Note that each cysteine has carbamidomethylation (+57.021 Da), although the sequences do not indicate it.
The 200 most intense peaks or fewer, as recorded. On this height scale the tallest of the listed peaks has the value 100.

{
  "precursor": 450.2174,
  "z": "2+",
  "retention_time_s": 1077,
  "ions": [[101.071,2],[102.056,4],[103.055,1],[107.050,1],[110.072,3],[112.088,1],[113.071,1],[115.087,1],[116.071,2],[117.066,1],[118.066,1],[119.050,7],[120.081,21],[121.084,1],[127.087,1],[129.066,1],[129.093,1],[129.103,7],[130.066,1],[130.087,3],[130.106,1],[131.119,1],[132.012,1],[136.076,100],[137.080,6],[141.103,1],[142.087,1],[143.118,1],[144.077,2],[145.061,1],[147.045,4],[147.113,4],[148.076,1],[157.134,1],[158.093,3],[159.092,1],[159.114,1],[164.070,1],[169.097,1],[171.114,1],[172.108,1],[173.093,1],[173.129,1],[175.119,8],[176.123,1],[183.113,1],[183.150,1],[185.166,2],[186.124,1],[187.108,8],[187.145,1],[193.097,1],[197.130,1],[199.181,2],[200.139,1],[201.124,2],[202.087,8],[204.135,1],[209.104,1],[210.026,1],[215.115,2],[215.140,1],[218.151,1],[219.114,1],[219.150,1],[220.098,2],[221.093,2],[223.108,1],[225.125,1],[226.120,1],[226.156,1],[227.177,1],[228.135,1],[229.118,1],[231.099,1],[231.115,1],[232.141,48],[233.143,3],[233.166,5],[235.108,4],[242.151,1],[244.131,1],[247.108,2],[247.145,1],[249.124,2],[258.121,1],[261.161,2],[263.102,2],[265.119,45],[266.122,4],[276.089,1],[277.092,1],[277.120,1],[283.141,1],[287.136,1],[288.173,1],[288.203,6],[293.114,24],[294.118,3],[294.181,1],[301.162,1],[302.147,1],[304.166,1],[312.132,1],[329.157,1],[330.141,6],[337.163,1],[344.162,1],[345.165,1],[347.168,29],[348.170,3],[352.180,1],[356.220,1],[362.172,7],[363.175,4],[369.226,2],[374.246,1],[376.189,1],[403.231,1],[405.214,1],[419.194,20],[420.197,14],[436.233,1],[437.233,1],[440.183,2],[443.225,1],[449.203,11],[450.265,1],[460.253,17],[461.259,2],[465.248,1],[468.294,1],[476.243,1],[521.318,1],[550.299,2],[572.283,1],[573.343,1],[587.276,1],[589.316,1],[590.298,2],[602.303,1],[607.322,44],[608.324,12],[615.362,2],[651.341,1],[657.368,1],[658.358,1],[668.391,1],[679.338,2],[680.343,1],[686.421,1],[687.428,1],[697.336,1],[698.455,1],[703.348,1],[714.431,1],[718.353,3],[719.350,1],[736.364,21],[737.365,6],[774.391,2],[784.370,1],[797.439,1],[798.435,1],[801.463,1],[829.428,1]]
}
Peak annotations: 175.12 (y1+) | 288.20 (y2+) | 403.23 (y3+) | 550.30 (y4+) | 679.34 (y5+) | 736.36 (y6+) | 221.09 (b2+) | 158.09 (y1-NH3+) | 718.35 (y6-H2O+) | 193.10 (a2+) | 376.19 (int(FDL)) | 102.06 (imm(E)) | 112.09 (imm(R-NH3)) | 120.08 (imm(F)) | 136.08 (imm(Y)) | 121.08 (imm(F) iso1) | 137.08 (imm(Y) iso1) | 176.12 (y1+ iso1) | 680.34 (y5+ iso1) | 719.35 (y6-H2O+ iso1) | 737.37 (y6+ iso1)
Peptide matches: {"YGEFDLR": "favoured"}
Probably co-isolated: VSVFVPPR (2+), giving 187.11 (b2+) | 369.23 (y3+) | 468.29 (y4+) | 615.36 (y5+) | 714.43 (y6+) | 801.46 (y7+)

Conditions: This sample is of Plasmodium falciparum 3D7 origin. Experimental condition: strain: 3D7; material: gametocytes; extract: acid-extracted histones, in-gel digest. The peptides result from digestion with trypsin. Spectra were acquired on Q Exactive Plus.